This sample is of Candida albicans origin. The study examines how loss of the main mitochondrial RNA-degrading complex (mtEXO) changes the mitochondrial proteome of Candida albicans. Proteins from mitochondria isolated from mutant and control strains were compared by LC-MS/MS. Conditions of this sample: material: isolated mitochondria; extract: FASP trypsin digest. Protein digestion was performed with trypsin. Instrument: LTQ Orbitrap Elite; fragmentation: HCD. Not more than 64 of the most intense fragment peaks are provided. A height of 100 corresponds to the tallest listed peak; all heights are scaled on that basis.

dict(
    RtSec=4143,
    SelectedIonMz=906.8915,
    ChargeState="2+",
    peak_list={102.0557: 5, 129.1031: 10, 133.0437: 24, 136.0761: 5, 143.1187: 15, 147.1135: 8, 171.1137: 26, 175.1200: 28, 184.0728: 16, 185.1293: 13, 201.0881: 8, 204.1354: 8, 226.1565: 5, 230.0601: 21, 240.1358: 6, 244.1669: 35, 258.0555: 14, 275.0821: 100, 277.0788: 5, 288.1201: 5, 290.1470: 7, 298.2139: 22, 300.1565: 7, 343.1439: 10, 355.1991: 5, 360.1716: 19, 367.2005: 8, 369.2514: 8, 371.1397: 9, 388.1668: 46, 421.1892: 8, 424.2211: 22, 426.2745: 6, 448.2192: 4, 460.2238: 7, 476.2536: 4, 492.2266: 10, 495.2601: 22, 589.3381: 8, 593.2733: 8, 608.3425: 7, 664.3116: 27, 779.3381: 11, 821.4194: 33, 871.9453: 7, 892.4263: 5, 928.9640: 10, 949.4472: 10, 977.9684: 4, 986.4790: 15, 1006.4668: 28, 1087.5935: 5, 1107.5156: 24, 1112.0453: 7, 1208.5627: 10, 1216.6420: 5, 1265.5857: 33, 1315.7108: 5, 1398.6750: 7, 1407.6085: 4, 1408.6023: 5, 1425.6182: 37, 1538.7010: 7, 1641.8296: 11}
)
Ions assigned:
175.1200  y1 +R
290.1470  y2 +D
421.1892  y3 +M
492.2266  y4 +A
593.2733  y5 +T
664.3116  y6 +A
779.3381  y7 +D
892.4263  y8 +L
949.4472  y9 +G
1006.4668  y10 +G
1107.5156  y11 +T
1208.5627  y12 +T
1265.5857  y13 +G
1425.6182  y14 +C[Carbamidomethyl]
1538.7010  y15 +I
275.0821  b2 +C[Carbamidomethyl]N
388.1668  b3 +I
1407.6085  y14-H2O
1408.6023  y14-NH3
258.0555  b2-NH3
371.1397  b3-NH3
133.0437  a1
360.1716  a3
143.1187  GL-CO internal
171.1137  GL internal
288.1201  DAT internal
300.1565  LDA internal
Best match: C[Carbamidomethyl]NIC[Carbamidomethyl]GTTGGLDATAMDR (99%)
PTMs: carbamidomethylation on C1 and carbamidomethylation on C4; Molecular formula: C69H117N23O28S3; Error: +4.6 ppm; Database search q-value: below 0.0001; Protein's organism: Candida albicans